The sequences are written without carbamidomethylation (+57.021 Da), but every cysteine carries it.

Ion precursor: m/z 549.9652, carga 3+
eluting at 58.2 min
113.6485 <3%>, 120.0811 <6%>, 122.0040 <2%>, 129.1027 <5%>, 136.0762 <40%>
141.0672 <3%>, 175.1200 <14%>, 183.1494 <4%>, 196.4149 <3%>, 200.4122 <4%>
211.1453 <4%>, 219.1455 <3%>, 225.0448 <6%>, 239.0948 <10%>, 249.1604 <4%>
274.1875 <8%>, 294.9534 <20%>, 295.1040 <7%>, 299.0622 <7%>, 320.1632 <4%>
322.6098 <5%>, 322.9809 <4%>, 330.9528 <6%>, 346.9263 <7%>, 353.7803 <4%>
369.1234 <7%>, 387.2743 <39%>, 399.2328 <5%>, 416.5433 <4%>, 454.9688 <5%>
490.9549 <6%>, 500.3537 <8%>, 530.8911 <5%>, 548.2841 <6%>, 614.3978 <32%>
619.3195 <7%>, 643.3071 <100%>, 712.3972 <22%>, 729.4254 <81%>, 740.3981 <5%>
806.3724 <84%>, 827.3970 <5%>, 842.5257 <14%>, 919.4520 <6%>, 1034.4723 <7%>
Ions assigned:
y1 175.1200
y2 274.1875
y3 387.2743
y4 500.3537
y5 614.3978
y6 729.4254
y7 842.5257
b3 399.2328
b5 643.3071
b6 806.3724
b7 919.4520
b8 1034.4723
y6-NH3 712.3972
Imm-Y 136.0762
Sequence: RELEDYIDNLLVR (confident)
Monoisotopic mass: 1646.8628 Da | Cleavages seen: 9 of 12 | Residues the ladder does not order: R1-L3, E4-D5

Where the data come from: Species sampled: Homo sapiens. Acquired with HCD fragmentation.